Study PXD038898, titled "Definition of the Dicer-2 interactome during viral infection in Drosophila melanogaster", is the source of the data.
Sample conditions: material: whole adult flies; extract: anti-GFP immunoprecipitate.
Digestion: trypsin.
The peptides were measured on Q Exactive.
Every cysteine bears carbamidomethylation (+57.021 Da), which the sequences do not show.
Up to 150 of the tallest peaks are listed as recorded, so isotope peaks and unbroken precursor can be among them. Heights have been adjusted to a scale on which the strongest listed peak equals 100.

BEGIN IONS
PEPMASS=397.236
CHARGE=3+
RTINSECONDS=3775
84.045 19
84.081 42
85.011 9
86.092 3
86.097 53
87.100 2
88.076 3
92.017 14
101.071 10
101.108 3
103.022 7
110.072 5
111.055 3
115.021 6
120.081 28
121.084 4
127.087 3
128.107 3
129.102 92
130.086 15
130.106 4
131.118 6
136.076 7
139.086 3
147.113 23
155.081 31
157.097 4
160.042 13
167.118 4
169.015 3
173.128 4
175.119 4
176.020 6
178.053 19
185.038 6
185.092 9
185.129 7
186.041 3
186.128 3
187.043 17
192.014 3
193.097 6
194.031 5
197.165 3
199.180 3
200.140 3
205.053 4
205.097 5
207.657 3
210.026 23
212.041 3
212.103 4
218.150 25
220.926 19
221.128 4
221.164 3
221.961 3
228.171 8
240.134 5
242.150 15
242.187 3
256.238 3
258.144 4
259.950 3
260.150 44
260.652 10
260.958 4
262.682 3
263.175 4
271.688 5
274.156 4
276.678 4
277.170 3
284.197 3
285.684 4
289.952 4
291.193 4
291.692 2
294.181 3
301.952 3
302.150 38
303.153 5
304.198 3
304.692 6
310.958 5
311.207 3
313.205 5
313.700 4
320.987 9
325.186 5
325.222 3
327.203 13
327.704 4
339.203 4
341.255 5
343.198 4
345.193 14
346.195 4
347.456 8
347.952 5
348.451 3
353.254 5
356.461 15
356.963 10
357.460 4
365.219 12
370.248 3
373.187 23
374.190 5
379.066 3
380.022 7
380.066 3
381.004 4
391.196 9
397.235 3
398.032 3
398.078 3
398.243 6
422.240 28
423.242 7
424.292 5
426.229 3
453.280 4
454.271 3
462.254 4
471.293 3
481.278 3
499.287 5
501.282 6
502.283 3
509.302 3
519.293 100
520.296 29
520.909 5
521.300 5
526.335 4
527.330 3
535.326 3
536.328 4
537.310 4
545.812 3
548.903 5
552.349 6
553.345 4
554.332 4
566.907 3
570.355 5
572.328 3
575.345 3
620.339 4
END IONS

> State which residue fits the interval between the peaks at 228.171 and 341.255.
The distance between the peaks is 113.084, which fits the residue mass of leucine or isoleucine (L/I), 113.084.

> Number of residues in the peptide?
Residues: 11.

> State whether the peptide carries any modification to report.
None.

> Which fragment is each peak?
immonium Q-NH3	84.045
immonium K-NH3	84.081
immonium L/I	86.097
immonium L/I isotope	87.100
immonium Q	101.071
immonium K	101.108
immonium F	120.081
immonium F isotope	121.084
y(1)-H2O	129.102
y(1)-NH3	130.086
y(1)-H2O isotope	130.106
y(1)	147.113
y(2)-H2O	200.140
y(2)	218.150
b(2)	228.171
y(5)++	260.150
y(5)++ isotope	260.652
b(5)-H2O++	276.678
b(5)-NH3++	277.170
b(5)++	285.684
internal PGF	302.150
internal PGF isotope	303.153
internal IQT-H2O	325.186
b(6)-H2O++	327.203
b(6)-H2O++ isotope	327.704
b(3)	341.255
internal IQT	343.198
y(3)	365.219
internal KIQ	370.248
internal PGFA	373.187
internal PGFA isotope	374.190
precursor+++	397.235
y(4)	422.240
y(4) isotope	423.242
internal KIQT	471.293
y(5)	519.293
y(5) isotope	520.296
y(5) 2nd isotope	521.300
y(10)++	545.812
b(5)-H2O	552.349
y(6)	620.339

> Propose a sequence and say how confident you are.
VKIQTTPGFAK (99%)

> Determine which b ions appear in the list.
b2, b3 and b5.

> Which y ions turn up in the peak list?
y1, y2, y3, y4, y5, y6 and y10.

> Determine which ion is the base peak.
The ion y(5) accounts for m/z 519.293: the last 5 residues (PGFAK), charge 1+.